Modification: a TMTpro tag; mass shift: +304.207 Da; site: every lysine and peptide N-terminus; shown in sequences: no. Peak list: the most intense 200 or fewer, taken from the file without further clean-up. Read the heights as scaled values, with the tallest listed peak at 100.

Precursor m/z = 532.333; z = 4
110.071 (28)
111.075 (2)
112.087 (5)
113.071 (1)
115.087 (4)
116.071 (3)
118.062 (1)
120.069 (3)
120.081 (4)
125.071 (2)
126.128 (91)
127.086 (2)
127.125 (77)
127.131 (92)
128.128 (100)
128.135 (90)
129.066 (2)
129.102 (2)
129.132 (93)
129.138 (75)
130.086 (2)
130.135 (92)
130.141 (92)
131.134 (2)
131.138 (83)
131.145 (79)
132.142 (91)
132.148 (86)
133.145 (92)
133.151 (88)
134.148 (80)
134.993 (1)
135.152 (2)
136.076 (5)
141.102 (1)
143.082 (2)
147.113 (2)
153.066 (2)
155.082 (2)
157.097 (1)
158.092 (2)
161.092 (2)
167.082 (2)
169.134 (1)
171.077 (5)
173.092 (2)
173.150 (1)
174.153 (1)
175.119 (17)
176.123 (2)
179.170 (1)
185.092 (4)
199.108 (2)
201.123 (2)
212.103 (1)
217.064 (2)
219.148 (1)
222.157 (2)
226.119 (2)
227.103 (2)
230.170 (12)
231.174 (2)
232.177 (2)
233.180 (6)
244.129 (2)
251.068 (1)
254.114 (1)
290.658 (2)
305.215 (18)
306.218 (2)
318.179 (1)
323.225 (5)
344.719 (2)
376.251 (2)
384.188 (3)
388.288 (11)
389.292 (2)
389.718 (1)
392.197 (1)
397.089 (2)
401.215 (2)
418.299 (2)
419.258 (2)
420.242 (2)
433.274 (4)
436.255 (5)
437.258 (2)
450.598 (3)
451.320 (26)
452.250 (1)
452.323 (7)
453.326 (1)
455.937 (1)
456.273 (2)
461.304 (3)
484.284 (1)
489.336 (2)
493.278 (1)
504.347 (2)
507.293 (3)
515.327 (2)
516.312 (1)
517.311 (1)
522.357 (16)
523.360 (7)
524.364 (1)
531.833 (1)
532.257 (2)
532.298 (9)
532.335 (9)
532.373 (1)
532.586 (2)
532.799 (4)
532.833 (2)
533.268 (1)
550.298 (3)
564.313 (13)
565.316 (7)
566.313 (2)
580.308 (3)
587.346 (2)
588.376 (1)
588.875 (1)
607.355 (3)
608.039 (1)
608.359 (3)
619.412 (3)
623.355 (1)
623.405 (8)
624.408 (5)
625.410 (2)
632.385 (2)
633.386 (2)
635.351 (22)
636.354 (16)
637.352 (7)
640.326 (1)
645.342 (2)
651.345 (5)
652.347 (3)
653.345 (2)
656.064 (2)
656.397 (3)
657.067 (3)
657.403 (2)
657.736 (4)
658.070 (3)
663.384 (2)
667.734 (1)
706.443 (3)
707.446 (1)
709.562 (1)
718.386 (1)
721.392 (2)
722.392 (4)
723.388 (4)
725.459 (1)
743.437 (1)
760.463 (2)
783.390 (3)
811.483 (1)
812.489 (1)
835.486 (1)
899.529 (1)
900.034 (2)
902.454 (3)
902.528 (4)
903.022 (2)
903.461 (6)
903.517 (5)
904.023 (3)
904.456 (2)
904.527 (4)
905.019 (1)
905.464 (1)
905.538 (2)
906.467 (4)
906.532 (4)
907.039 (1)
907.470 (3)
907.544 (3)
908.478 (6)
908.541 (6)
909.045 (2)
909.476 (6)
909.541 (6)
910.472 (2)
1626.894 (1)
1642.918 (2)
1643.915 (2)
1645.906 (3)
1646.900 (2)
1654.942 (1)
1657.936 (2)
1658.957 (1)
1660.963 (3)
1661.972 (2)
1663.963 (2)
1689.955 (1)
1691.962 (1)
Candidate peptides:
- ARVEKVESPAK (90%)
Formula: C76[13C]21H167N19[15N]6O26 | Calculated monoisotopic mass: 2125.3041 Da | Share of listed intensity explained: 76% | Cleavages seen: 7 of 10 | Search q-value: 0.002 | Precursor neutral mass: 2125.303 Da | Residues whose order the peaks leave open: R2-E4, K5-V6
Explained peaks: {"112.087": "immonium R-NH3", "126.128": "reporter ion", "127.125": "reporter ion", "127.131": "reporter ion", "128.128": "reporter ion", "128.135": "reporter ion", "129.132": "reporter ion", "129.138": "reporter ion", "130.135": "reporter ion", "130.141": "reporter ion", "131.134": "reporter ion", "131.138": "reporter ion", "131.145": "reporter ion", "132.142": "reporter ion", "132.148": "reporter ion", "133.145": "reporter ion", "133.151": "reporter ion", "134.148": "reporter ion", "135.152": "reporter ion", "305.215": "intact tag", "306.218": "intact tag M+1", "344.719": "y4-H2O^2+", "376.251": "b1", "451.320": "y1", "452.323": "y1 M+1", "453.326": "y1 M+2", "504.347": "y2-H2O", "515.327": "b2-NH3", "522.357": "y2", "523.360": "y2 M+1", "524.364": "y2 M+2", "532.335": "p^4+", "532.586": "p^4+ M+1", "532.833": "p^4+ M+2", "588.376": "b5-NH3^2+", "588.875": "b5-NH3^2+ M+1", "619.412": "y3", "706.443": "y4", "707.446": "y4 M+1", "743.437": "b4-NH3", "760.463": "b4", "835.486": "y5"}

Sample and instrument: Species sampled: Homo sapiens. Sample conditions: strain: LNCaP; material: nuclear lysate. The proteins were cleaved with trypsin. Instrument: Orbitrap Exploris 480 (fragmentation by HCD).